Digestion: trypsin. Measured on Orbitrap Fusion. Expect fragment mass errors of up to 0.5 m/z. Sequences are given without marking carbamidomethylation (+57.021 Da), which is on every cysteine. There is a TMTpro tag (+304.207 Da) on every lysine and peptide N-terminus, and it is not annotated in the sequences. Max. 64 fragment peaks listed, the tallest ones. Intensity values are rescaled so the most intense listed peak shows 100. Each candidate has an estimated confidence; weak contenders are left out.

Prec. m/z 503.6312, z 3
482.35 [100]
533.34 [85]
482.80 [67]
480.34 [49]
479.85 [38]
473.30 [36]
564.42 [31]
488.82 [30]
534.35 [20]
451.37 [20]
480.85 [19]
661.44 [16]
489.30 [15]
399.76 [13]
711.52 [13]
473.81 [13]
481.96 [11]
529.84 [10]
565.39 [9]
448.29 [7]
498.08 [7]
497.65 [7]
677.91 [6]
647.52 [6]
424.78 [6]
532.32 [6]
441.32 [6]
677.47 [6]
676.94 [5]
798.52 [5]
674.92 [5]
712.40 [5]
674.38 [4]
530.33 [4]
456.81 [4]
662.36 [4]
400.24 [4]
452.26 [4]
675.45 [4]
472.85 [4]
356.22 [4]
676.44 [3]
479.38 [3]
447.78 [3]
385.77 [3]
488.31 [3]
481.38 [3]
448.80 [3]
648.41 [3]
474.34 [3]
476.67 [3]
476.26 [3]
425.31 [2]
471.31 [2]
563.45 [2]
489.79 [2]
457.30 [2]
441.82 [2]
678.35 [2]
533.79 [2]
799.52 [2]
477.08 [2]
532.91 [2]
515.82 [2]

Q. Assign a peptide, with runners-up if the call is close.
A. LDQHM[Oxidation]LK, 99%

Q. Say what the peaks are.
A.
- 451.37: y_1
- 564.42: y_2
- 711.52: y_3
- 424.78: y_4 2+
- 488.82: y_5 2+
- 533.34: b_2
- 661.44: b_3
- 798.52: b_4
- 399.76: b_4 2+
- 473.30: b_5 2+
- 529.84: b_6 2+
- 452.26: y_1 isotope
- 565.39: y_2 isotope
- 662.36: b_3 isotope
- 712.40: y_3 isotope
- 799.52: b_4 isotope

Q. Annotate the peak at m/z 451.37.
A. Ion: y_1. m/z: 451.37. Corresponds to the last residue (K), charge 1+.

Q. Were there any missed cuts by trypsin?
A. Missed sites: 0.

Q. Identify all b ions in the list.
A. b2, b3, b4, b5 and b6.